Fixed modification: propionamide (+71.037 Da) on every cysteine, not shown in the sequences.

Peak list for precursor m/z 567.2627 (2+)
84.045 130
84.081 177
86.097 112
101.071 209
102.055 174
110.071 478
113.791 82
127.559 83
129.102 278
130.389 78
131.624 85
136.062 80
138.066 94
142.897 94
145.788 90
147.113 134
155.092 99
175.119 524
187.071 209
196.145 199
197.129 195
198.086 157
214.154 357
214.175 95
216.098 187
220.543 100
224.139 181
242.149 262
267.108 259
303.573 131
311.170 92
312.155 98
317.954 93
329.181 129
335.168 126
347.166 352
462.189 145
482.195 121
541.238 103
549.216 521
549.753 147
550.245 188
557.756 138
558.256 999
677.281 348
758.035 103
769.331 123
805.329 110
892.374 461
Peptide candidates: {"QLSQQSDGDR": 0.99}
Modified residues: none
Chemical formula: C43H72N16O20
Mass error: -0.0 ppm
Bonds covered: 7 of 9
Species: Bos taurus
Labelled peaks:
84.045 130 imm. Q-NH3
84.081 177 unassigned
86.097 112 imm. L/I
101.071 209 a1
102.055 174 unassigned
110.071 478 unassigned
113.791 82 unassigned
127.559 83 unassigned
129.102 278 unassigned
130.389 78 unassigned
131.624 85 unassigned
136.062 80 unassigned
138.066 94 unassigned
142.897 94 unassigned
145.788 90 unassigned
147.113 134 unassigned
155.092 99 unassigned
175.119 524 y1
187.071 209 unassigned
196.145 199 unassigned
197.129 195 unassigned
198.086 157 internal SQ-H2O
214.154 357 a2
214.175 95 unassigned
216.098 187 internal SQ
220.543 100 unassigned
224.139 181 b2-H2O
242.149 262 b2
267.108 259 unassigned
303.573 131 unassigned
311.170 92 b3-H2O
312.155 98 b3-NH3
317.954 93 unassigned
329.181 129 b3
335.168 126 unassigned
347.166 352 y3
462.189 145 y4
482.195 121 unassigned
541.238 103 unassigned
549.216 521 y5
549.753 147 unassigned
550.245 188 unassigned
557.756 138 unassigned
558.256 999 prec-H2O^2
677.281 348 y6
758.035 103 unassigned
769.331 123 unassigned
805.329 110 y7
892.374 461 y8

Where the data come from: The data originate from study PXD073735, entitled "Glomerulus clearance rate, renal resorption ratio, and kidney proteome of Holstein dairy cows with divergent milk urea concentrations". In terms of species, the sample is from Bos taurus. The sample: strain: German Holstein; material: kidney cortex and medulla; medium: total mixed ration, 15% crude protein. Protease: trypsin. Acquired on Q Exactive HF.